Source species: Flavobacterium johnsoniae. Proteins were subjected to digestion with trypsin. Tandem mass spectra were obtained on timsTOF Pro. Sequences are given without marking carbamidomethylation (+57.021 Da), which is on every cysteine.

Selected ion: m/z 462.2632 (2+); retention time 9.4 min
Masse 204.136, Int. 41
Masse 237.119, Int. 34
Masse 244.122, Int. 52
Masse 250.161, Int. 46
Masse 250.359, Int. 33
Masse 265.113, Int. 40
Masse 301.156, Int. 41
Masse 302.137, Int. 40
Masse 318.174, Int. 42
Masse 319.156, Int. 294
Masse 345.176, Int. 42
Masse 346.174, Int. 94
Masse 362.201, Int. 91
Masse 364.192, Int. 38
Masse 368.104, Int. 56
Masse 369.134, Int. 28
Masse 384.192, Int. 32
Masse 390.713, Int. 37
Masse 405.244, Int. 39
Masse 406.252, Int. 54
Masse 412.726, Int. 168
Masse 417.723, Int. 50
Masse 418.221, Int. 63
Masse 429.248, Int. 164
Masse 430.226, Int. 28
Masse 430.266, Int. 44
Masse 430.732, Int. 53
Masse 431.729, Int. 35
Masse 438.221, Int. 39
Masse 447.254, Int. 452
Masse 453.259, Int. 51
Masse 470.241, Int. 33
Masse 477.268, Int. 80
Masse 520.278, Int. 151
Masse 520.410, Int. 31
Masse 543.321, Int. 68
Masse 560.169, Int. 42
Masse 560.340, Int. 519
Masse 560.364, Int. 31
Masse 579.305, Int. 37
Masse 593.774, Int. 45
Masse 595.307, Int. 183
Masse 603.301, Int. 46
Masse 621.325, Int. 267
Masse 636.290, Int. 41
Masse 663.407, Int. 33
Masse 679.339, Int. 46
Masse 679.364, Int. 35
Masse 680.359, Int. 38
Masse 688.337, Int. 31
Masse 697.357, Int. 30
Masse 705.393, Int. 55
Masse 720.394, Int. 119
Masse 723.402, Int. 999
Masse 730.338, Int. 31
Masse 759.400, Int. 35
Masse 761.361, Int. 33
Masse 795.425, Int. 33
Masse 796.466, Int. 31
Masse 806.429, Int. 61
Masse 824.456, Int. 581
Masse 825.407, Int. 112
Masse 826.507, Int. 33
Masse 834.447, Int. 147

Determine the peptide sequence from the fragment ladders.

The precursor has m/z 462.2632 and charge 2+, which gives a neutral mass of 922.512 Da.

y ladder as read from the C-terminus, with water plus a proton (19.018) as the base:
y2 204.136: +185.118 = maybe G + K; order not shown
y3 319.156: +115.020 = D
y4 447.254: +128.098 = K
y5 560.340: +113.086 = L/I
y6 723.402: +163.062 = Y
y7 824.456: +101.054 = T
From: last y ion; to: whole peptide (MH+); difference: 99.06 = V

b ladder, read from the N-terminal end, beginning with a proton (1.007):
b? 364.192: +363.185 = a gap, not read here
b? 477.268: +113.076 = L/I
b? 720.394: +243.126 = maybe D + K, or R + S; order not shown
The last b ion falls 185.11 short of MH+ minus water, which corresponds to maybe G + K; order not shown

Reading, N- to C-terminus: VTYLKD<gap 185.118> (unresolved stretches are given as masses). L stands for leucine or isoleucine, which have the same mass.

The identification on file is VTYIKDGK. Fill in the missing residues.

The gap of 185.118 is GK, calculated 185.116.
Total: 922.512 Da calculated, 922.512 Da from the precursor.

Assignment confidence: 0.99
Assignments: 204.14 = y2; 319.16 = y3; 447.25 = y4; 560.34 = y5; 723.40 = y6; 362.20 = y6^2+; 824.46 = y7; 412.73 = y7^2+; 364.19 = b3; 477.27 = b4; 720.39 = b6; 301.16 = y3-18; 302.14 = y3-17; 429.25 = y4-18; 430.23 = y4-17; 543.32 = y5-17; 705.39 = y6-18; 806.43 = y7-18; 346.17 = b3-18; 759.40 = b7-18; 453.26 = p-18^2+; 520.28 = int(YIKD)